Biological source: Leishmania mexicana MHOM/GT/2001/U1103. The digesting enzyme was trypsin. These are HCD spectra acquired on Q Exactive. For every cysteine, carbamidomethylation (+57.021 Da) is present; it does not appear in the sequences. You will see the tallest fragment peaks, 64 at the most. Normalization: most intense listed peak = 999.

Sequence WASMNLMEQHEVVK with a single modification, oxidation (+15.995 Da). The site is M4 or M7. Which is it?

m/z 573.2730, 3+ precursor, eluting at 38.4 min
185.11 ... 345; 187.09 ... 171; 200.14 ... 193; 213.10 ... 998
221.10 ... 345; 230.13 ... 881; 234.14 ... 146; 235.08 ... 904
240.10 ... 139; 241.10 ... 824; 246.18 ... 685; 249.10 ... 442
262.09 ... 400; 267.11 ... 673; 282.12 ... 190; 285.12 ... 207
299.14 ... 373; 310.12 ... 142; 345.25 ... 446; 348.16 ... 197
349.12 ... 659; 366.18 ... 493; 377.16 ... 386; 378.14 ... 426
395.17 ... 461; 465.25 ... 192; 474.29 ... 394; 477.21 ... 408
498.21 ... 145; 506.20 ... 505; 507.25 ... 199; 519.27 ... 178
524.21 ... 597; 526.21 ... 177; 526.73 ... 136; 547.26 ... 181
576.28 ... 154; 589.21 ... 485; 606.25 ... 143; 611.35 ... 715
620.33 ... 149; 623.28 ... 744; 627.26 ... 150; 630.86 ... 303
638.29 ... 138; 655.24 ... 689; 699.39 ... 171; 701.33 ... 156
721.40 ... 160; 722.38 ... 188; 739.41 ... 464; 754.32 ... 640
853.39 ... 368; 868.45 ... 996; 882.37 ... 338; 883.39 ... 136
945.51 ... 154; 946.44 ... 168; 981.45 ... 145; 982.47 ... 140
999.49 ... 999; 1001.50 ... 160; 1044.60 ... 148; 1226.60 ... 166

The site is M4: WASM[Oxidation]NLMEQHEVVK. What is seen for y8+ at 999.49 and y10+ at 1226.60 fits M4 and does not fit M7.

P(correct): 0.99
Fragment matches: a2+ at 230.13; y2+ at 246.18; y3+ at 345.25; int(HEV-H2O) at 348.16; int(SM[Oxidation]N) at 349.12; int(HEV) at 366.18; int(EQH-H2O) at 377.16; int(EQH) at 395.17; int(HEVV) at 465.25; y4+ at 474.29; int(EQHE) at 524.21; int(MEQH) at 526.21; b5-NH3+ at 589.21; y5+ at 611.35; y6-H2O+ at 721.40; y6-NH3+ at 722.38; y6+ at 739.41; y7+ at 868.45; y8-NH3+ at 982.47; y8+ at 999.49; y10+ at 1226.60